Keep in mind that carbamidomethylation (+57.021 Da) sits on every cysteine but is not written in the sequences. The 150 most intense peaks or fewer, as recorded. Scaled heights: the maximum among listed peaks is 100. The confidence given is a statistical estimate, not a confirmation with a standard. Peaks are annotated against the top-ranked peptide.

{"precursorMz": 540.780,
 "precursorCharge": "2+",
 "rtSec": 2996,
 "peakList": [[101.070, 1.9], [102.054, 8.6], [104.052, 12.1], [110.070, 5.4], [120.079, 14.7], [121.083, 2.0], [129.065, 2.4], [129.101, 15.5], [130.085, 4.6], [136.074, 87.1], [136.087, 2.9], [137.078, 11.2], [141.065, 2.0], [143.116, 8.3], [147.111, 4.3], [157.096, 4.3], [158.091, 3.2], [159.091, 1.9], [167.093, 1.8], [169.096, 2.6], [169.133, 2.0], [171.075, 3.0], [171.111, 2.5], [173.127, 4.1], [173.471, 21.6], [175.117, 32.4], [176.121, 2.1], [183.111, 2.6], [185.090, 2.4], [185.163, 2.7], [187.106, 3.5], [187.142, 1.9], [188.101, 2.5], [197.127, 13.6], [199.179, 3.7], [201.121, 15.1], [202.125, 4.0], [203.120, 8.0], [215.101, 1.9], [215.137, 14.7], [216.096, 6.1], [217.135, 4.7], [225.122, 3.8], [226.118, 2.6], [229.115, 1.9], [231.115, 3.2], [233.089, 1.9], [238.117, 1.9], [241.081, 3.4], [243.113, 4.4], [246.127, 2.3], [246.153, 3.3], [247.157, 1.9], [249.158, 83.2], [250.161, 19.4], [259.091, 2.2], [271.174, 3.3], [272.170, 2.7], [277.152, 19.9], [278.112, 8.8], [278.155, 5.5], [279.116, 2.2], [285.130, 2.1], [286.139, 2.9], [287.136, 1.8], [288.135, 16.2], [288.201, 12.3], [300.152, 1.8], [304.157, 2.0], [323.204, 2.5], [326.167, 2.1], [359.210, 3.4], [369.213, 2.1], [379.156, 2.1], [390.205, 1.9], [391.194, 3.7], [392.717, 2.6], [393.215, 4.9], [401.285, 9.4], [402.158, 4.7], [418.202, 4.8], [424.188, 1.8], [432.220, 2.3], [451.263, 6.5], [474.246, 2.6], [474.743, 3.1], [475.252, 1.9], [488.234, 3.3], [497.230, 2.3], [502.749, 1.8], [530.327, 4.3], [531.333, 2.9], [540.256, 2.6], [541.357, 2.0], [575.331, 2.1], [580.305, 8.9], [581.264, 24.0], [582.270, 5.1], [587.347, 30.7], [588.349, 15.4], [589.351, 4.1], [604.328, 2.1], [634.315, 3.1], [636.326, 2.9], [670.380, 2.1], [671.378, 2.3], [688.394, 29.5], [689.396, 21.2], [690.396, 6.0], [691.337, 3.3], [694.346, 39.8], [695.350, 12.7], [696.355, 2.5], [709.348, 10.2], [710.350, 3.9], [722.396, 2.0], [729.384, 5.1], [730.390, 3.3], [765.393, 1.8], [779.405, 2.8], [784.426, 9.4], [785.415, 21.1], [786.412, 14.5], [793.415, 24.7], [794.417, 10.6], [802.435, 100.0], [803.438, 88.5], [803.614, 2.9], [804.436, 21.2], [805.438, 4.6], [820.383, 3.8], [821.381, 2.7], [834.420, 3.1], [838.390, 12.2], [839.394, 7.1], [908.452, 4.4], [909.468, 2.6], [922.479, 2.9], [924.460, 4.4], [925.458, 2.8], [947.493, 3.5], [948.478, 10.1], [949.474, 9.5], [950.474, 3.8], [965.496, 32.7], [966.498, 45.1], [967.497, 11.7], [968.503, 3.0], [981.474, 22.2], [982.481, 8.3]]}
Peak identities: 175.12 [y1+ +R] | 304.16 [y2+ +E] | 418.20 [y3+ +N] | 581.26 [y4+ +Y] | 694.35 [y5+ +L] | 793.42 [y6+ +V] | 924.46 [y7+ +M] | 981.47 [y8+ +G] | 157.10 [b2+ +VG] | 288.14 [b3+ +M] | 158.09 [y1-NH3+] | 287.14 [y2-NH3+] | 129.10 [a2+] | 391.19 [internal-LYN] | 102.05 [Imm-E] | 104.05 [Imm-M] | 136.07 [Imm-Y] | 137.08 [Imm-Y isotope] | 176.12 [y1+ isotope] | 582.27 [y4+ isotope] | 695.35 [y5+ isotope] | 696.36 [y5+ 2nd isotope] | 794.42 [y6+ isotope] | 925.46 [y7+ isotope] | 982.48 [y8+ isotope]
Top candidate: VGMVLYNER
Probability: 99%
Mods: none
Elemental formula: C47H77N13O14S
Theoretical neutral mass: 1079.5434 Da
Matched intensity: 26%
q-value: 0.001
Protein: Collagen alpha-6(VI) chain (H4Q32_017381, A0ABQ8LZM1)
Protein positions: 399-407
Species: Labeo rohita
Order taken from the database: none

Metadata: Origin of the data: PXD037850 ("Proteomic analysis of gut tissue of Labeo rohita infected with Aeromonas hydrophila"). This sample is of Labeo rohita origin. Sample conditions: material: intestine tissue; treatment: vehicle (PBS injection); time: 48 hours post infection. Proteins were digested with trypsin. Instrument used: Orbitrap Fusion. Fragmentation used: HCD.